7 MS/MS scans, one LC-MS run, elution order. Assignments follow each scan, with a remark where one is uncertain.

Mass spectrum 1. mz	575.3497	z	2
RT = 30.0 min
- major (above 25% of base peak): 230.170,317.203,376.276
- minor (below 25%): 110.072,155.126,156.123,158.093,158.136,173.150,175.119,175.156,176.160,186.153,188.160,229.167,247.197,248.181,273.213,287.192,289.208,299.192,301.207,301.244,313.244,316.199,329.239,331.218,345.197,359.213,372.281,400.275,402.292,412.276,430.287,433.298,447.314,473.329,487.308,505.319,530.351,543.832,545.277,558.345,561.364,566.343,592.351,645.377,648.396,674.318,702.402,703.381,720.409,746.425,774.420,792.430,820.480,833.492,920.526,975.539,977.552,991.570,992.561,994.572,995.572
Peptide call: not identified

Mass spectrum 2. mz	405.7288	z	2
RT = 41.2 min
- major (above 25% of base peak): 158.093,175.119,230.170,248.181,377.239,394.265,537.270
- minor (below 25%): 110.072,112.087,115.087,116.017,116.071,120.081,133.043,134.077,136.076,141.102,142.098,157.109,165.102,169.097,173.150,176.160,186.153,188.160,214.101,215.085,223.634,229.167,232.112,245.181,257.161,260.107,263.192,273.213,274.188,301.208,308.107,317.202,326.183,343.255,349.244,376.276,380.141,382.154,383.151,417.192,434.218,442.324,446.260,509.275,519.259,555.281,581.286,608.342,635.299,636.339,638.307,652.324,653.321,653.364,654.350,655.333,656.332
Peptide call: unidentified

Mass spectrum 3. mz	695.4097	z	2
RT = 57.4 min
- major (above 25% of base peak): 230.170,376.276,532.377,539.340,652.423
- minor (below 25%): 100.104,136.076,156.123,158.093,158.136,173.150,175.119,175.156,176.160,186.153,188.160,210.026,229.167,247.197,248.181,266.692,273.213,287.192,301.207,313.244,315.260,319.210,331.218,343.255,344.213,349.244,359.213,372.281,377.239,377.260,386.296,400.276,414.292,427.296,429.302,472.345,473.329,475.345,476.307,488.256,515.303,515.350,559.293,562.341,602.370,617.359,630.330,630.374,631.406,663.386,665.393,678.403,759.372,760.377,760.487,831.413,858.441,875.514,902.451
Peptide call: (tmt)-GIDDLDK(tmt)R
Match probability: 85%
Mods: a TMT 6/10/11-plex tag on the N-terminus and a TMT 6/10/11-plex tag on K7 | Mass error: +1.4 ppm | Share of listed intensity explained: 42%
Peak identities: {"175.119": "y1+", "532.377": "y2+", "760.487": "y4+", "875.514": "y5+", "287.192": "b1+", "400.276": "b2+", "515.303": "b3+", "630.330": "b4+", "858.441": "b6+", "158.093": "y1-NH3+", "515.350": "y2-NH3+", "630.374": "y3-NH3+", "372.281": "a2+", "230.170": "cleaved tag"}

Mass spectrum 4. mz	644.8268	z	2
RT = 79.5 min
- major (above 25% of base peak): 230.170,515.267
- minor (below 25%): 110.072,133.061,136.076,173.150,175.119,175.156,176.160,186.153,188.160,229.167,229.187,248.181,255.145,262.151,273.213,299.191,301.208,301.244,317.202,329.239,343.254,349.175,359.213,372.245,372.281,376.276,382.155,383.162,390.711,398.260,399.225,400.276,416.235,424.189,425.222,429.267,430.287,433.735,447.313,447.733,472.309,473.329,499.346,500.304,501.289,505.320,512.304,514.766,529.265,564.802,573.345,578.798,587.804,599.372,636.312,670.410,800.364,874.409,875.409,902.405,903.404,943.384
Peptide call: no peptide assigned

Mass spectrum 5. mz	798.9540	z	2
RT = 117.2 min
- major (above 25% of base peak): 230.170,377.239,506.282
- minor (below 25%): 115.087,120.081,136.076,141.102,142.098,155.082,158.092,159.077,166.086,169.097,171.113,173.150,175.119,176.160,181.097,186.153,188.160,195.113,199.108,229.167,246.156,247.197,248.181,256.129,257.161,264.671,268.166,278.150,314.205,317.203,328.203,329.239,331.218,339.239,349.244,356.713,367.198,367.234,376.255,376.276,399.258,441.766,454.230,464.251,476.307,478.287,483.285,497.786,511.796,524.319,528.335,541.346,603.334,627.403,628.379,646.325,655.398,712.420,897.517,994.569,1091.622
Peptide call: (tmt)-FEPPPTASPAVVR
Match probability: 90%
Mods: a TMT 6/10/11-plex tag on the N-terminus | Mass error: +3.8 ppm | Share of listed intensity explained: 71%
Peak identities: {"175.119": "y1+", "541.346": "y5+", "628.379": "y6+", "897.517": "y9+", "994.569": "y10+", "497.786": "y10++", "1091.622": "y11+", "377.239": "b1+", "506.282": "b2+", "603.334": "b3+", "158.092": "y1-NH3+", "257.161": "y2-NH3+", "524.319": "y5-NH3+", "349.244": "a1+", "478.287": "a2+", "141.102": "int(PA-CO)", "159.077": "int(AS)", "169.097": "int(PA)", "171.113": "int(AV)", "181.097": "int(PT-H2O)", "195.113": "int(PP)", "199.108": "int(PT)", "256.129": "int(ASP)", "268.166": "int(PAV)", "367.198": "int(PPTA)", "367.234": "int(PAVV)", "454.230": "int(PPTAS)", "464.251": "int(PPPTA)", "120.081": "imm. F", "230.170": "cleaved tag"}

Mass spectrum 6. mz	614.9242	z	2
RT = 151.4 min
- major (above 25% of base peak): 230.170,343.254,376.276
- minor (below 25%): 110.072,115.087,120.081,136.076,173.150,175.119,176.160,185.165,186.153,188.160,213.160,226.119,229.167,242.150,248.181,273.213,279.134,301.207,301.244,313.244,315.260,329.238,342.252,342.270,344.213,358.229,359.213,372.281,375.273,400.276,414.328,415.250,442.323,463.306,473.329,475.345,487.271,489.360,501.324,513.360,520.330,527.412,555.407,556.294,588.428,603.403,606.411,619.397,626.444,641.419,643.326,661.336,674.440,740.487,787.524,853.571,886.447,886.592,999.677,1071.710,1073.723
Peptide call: (tmt)-IVIANLK(tmt)
Match probability: 85%
Mods: a TMT 6/10/11-plex tag on the N-terminus and a TMT 6/10/11-plex tag on K7 | Mass error: +1.5 ppm | Share of listed intensity explained: 63%
Peak identities: {"376.276": "y1+", "489.360": "y2+", "603.403": "y3+", "674.440": "y4+", "787.524": "y5+", "886.592": "y6+", "343.254": "b1+", "442.323": "b2+", "555.407": "b3+", "626.444": "b4+", "740.487": "b5+", "853.571": "b6+", "315.260": "a1+", "414.328": "a2+", "527.412": "a3+", "606.411": "parent-NH3++", "230.170": "cleaved tag"}
Looks chimeric with: (tmt)-GAESSPQLLIVGSK(tmt) [z=3] - b2+ 358.229, y2+ 463.306, b3+ 487.271, y3+ 520.330, y4+ 619.397, b5+ 661.336, b7+ 886.447

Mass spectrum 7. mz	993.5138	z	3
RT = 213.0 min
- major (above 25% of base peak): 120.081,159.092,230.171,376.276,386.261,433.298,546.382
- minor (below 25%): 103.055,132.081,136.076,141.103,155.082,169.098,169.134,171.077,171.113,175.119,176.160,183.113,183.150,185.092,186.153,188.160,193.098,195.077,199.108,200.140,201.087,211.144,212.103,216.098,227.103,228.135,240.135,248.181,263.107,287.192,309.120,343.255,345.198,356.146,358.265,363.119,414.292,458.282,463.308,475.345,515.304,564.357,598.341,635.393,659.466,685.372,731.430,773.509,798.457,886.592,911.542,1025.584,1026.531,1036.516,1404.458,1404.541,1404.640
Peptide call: (tmt)-GVPDSLLNPAASWESQADFEATSK(tmt)
Match probability: 99%
Mods: a TMT 6/10/11-plex tag on the N-terminus and a TMT 6/10/11-plex tag on K24 | Mass error: +4.1 ppm | Share of listed intensity explained: 59%
Peak identities: {"376.276": "y1+", "463.308": "y2+", "564.357": "y3+", "635.393": "y4+", "1026.531": "y7+", "287.192": "b1+", "386.261": "b2+", "598.341": "b4+", "685.372": "b5+", "798.457": "b6+", "911.542": "b7+", "1025.584": "b8+", "358.265": "a2+", "141.103": "int(PA-CO)", "169.098": "int(PA)", "200.140": "int(LN-CO)", "201.087": "int(EA)", "212.103": "int(NP)", "216.098": "int(SQ)", "228.135": "int(LN)", "240.135": "int(PAA)", "120.081": "imm. F", "159.092": "imm. W", "230.171": "cleaved tag"}

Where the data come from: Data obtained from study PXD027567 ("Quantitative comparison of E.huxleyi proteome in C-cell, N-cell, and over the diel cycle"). Derived from Emiliania huxleyi. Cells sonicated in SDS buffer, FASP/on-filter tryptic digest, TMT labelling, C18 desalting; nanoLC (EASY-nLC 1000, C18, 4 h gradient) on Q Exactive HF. Proteins were digested with trypsin. Instrument: Q Exactive HF; fragmentation: HCD.